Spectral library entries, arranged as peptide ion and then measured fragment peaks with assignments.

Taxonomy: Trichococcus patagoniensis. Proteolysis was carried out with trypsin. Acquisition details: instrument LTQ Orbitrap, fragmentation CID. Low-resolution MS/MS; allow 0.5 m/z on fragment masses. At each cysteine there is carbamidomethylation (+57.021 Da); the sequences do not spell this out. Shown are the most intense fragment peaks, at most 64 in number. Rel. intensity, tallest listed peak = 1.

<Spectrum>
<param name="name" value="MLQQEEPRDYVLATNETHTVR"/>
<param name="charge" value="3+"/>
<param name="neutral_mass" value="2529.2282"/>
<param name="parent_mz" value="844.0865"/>
<mzs>479.31 512.38 514.74 564.19 571.16 613.27 614.36 629.76 630.87 631.56 645.96 686.69 695.36 696.19 731.11 742.63 743.44 745.20 751.39 752.21 756.82 757.45 759.44 763.01 787.22 800.50 826.47 832.47 856.39 877.70 886.74 942.37 950.99 951.73 957.45 958.36 959.47 1006.86 1010.36 1015.29 1016.06 1028.56 1029.49 1070.71 1078.60 1079.43 1080.12 1126.07 1128.75 1129.44 1134.80 1135.63 1141.67 1142.88 1143.80 1144.73 1169.63 1170.34 1178.35 1179.34 1200.30 1389.46 1390.52 1502.69</mzs>
<intensities>0.20 0.19 0.21 0.15 0.15 0.35 0.15 0.18 0.17 0.22 0.44 0.32 0.83 0.19 0.18 0.37 0.20 0.15 0.55 0.27 0.58 0.44 0.14 1.00 0.19 0.33 0.32 0.71 0.47 0.22 0.94 0.19 0.39 0.25 0.86 0.17 0.23 0.23 0.17 0.17 0.36 0.62 0.25 0.37 0.19 0.30 0.67 0.22 0.14 0.26 0.40 0.33 0.43 0.21 0.36 0.31 0.17 0.14 0.23 0.23 0.14 0.39 0.38 0.20</intensities>
<label>"y8^2+" "y4" "y9^2+" "b9^2+" "y10^2+" "y5" "y5 isotope" "" "" "" "b10^2+" "" "b11^2+" "" "" "" "" "" "" "" "" "" "b6" "y19^3+" "b13^2+" "y20^3+" "" "" "y7 or b7" "" "y15^2+" "" "y16^2+" "" "y8" "y8 isotope" "b16^2+" "" "b17^2+ or y9-H2O" "y17^2+" "" "y9" "y9 isotope" "" "b18^2+" "y18^2+" "" "" "" "b19^2+" "" "" "y10" "" "y19^2+" "" "b20-H2O^2+" "" "" "" "y20^2+" "b11" "b11 isotope" "b12"</label>
</Spectrum>
Reliability: 0.99

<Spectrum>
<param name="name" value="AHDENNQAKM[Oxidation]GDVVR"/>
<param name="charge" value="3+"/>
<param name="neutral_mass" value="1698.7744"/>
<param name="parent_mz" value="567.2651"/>
<mzs>192.10 209.16 306.08 323.94 346.64 373.38 387.80 502.60 522.45 523.45 530.70 534.05 534.89 537.33 538.98 540.25 541.04 543.70 544.46 545.49 546.22 547.57 548.91 549.81 551.09 551.93 552.70 555.27 555.91 558.03 596.29 624.51 625.61 628.58 655.35 657.12 664.32 678.59 679.84 680.82 681.84 688.93 689.80 692.23 693.19 714.37 715.36 729.25 738.03 738.81 746.46 747.37 759.10 791.71 809.13 820.33 821.37 862.69 863.44 880.33 891.73 958.23 1008.61 1119.99</mzs>
<intensities>0.02 0.15 0.02 0.03 0.02 0.05 0.02 0.01 0.06 0.02 0.02 0.05 0.08 0.02 0.02 0.06 0.02 0.22 0.09 0.04 0.72 0.03 0.03 0.05 0.01 0.02 0.02 0.06 0.52 0.02 0.03 0.08 0.01 0.03 0.02 0.03 0.09 0.02 0.02 0.01 0.02 0.11 0.05 0.10 0.02 0.18 0.02 0.02 0.07 0.01 1.00 0.23 0.02 0.02 0.02 0.05 0.02 0.02 0.02 0.07 0.03 0.02 0.03 0.02</intensities>
<label>"" "b2" "b3-H2O" "" "" "y3" "" "" "" "" "" "" "" "" "" "" "" "y14^3+" "" "" "" "" "" "" "" "" "" "" "" "" "" "y11^2+" "" "" "b12-H2O^2+" "" "b12^2+ or b6-NH3" "" "" "" "" "y12^2+" "" "y6" "y6 isotope" "" "" "" "" "" "y13^2+" "" "" "" "" "y7" "y7 isotope" "" "" "b8" "" "" "b9" ""</label>
</Spectrum>
Reliability: 0.99